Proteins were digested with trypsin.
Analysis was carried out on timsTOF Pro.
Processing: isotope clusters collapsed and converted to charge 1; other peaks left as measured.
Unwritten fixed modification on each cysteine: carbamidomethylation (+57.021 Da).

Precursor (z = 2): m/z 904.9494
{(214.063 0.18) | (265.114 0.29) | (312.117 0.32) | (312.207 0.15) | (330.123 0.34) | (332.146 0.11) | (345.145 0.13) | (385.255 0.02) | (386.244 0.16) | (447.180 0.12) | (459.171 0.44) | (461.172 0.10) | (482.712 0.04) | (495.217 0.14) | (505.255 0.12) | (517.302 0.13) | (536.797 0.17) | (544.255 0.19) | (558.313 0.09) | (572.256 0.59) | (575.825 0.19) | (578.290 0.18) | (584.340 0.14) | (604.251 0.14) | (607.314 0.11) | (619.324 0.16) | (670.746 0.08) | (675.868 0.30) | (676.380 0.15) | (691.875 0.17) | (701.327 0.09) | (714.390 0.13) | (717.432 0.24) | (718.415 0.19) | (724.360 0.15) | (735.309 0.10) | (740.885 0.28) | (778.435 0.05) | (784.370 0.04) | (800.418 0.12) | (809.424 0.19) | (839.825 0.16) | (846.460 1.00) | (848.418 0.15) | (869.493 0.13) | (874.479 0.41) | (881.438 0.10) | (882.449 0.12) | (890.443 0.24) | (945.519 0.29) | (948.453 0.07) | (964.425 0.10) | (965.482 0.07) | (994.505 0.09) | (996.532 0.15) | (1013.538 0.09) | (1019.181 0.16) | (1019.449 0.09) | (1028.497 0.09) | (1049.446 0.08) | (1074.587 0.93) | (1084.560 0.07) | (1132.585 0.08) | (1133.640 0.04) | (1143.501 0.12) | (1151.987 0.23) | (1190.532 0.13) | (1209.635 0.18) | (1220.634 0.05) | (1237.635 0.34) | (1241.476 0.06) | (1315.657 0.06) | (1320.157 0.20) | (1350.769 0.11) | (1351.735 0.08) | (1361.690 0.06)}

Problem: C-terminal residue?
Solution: Arginine, R.

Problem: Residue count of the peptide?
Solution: 15 residues in total.

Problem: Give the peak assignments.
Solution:
517.30 y4
717.43 y6 +SI
846.46 y7 +E
945.52 y8 +V
1074.59 y9 +E
1237.64 y10 +Y
619.32 y10 2+
675.87 y11 2+ +L
848.42 y14 2+ +SEE
459.17 b4
572.26 b5 +L
735.31 b6 +Y
1220.63 y10-NH3
312.12 b3-H2O

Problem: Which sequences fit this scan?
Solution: [Acetyl]-ASEELYEVESIVDKR
Reliability: 0.99